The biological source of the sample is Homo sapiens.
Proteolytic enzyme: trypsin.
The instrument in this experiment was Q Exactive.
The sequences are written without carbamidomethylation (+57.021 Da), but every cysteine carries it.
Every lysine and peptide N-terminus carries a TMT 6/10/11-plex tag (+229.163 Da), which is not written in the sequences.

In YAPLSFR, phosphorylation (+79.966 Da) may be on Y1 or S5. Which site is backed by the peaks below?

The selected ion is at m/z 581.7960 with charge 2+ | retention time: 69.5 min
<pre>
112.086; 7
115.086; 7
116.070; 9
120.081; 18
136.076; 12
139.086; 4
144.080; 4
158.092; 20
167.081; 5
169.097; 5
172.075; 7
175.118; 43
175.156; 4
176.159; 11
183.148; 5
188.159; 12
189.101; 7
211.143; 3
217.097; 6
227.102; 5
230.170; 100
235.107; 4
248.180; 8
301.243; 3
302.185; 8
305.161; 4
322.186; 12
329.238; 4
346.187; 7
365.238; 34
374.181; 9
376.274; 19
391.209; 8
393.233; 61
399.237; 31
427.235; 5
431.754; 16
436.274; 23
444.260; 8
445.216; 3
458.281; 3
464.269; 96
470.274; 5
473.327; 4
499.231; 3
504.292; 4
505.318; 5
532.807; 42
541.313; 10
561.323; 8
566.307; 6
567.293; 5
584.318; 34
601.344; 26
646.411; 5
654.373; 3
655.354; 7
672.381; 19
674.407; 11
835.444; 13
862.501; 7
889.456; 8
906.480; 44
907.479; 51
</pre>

Modified at S5: YAPLS[Phospho]FR. With the modification on S5 there is a fit to b(1) at 393.233, b(2) at 464.269 and b(4) at 674.407; with it on Y1 there is not.

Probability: 0.99
Annotation:
mz,ion
112.09,imm(R-NH3)
120.08,imm(F)
136.08,imm(Y)
158.09,y(1)-NH3
169.10,internal AP
175.12,y(1)
183.15,internal PL-CO
211.14,internal PL
230.17,cleaved tag
305.16,y(2)-NH3
322.19,y(2)
365.24,a(1)
391.21,y(3)-H3PO4
393.23,b(1)
436.27,a(2)
464.27,b(2)
504.29,y(4)-H3PO4
532.81,precursor-H3PO4++
561.32,b(3)
601.34,y(5)-H3PO4
646.41,a(4)
672.38,y(6)-H3PO4
674.41,b(4)